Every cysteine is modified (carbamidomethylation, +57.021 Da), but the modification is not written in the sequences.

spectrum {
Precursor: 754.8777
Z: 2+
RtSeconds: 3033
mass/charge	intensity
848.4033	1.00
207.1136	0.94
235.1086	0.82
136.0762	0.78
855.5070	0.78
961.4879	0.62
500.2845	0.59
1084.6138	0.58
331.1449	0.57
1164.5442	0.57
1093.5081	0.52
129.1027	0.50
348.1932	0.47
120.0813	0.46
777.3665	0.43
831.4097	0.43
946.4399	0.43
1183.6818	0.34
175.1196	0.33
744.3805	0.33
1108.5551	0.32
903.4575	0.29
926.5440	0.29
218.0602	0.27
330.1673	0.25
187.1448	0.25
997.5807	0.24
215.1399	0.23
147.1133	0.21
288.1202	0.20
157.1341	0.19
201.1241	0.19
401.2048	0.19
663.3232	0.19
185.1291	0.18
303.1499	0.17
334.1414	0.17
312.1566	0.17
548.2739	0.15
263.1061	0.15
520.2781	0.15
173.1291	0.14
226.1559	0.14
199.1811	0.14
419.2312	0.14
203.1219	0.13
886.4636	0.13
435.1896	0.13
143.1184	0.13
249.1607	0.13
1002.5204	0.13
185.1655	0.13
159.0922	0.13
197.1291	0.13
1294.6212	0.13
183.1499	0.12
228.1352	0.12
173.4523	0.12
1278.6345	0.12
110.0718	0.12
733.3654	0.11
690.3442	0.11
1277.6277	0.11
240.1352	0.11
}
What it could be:
1. LTDAFIANGSSAWR	0.99
Chemical formula: C67H101N19O21
Precursor error: -0.7 ppm
Explained intensity: 31%
Bonds covered: 9 of 13
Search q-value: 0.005
Observed mass: 1507.741 Da
Annotated peaks:
* 120.08 = Imm-F
* 159.09 = Imm-W
* 175.12 = y1
* 187.14 = a2
* 197.13 = b2-H2O
* 215.14 = b2
* 288.12 = int. TDA
* 312.16 = b3-H2O
* 330.17 = b3
* 334.14 = int. DAF
* 401.20 = b4
* 435.19 = int. TDAF
* 520.28 = a5
* 548.27 = b5
* 663.32 = y6
* 777.37 = y7
* 848.40 = y8
* 903.46 = b9
* 961.49 = y9
* 1108.56 = y10
* 1294.62 = y12

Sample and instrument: Experimental condition: organism: mouse cecal microbiota; treatment: 100% U-13C glucose labelling; medium: deoxygenated M9 medium with 0.3 g/L sodium thioglycolate; setting: anaerobic incubation. Digested with trypsin. For these measurements the instrument was Orbitrap Fusion Lumos and fragmentation was done by HCD.